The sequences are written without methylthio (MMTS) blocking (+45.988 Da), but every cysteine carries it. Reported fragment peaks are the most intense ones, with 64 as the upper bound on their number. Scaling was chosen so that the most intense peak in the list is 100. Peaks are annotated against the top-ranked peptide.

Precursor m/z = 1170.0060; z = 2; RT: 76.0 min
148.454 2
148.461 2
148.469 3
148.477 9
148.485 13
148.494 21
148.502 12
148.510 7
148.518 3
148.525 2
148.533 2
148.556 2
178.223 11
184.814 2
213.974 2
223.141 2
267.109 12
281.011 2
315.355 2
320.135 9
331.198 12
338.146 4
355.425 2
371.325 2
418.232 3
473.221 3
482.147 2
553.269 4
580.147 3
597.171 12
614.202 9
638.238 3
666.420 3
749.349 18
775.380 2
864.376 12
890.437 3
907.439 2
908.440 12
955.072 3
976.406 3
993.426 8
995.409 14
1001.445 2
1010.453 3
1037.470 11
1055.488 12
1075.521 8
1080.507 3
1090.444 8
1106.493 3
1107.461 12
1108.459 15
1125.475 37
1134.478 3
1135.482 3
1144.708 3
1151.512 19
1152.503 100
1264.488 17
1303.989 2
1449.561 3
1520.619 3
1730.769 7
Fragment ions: 267.109 = b2, 320.135 = b3-H2O, 331.198 = y3, 338.146 = b3, 418.232 = y4, 890.437 = b9, 1001.445 = y20++, 1075.521 = b11, 1264.488 = y12, 1449.561 = y14, 1520.619 = y15, 1730.769 = y17
Peptide: HEAPSSPLAGQPCGDDQNASPSK (prob. 90%)
PTMs: only the fixed ones
Molecular formula: C94H147N29O37S2
Theoretical neutral mass: 2337.9954 Da
Error: +0.9 ppm
Neutral mass: 2337.997 Da

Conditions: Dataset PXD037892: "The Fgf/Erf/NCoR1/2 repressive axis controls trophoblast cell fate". The sample comes from Mus musculus. Experimental condition: strain: TSGFP trophoblast stem cell line; material: trophoblast stem cells; genotype: Tbl1x-3xFlag overexpression; treatment: PD0325901; dose: 3 µM; extract: anti-FLAG co-immunoprecipitation of nuclear extract, on-bead digest; method: Orbitrap Fusion Lumos. Digest: trypsin. Fragmentation technique: HCD.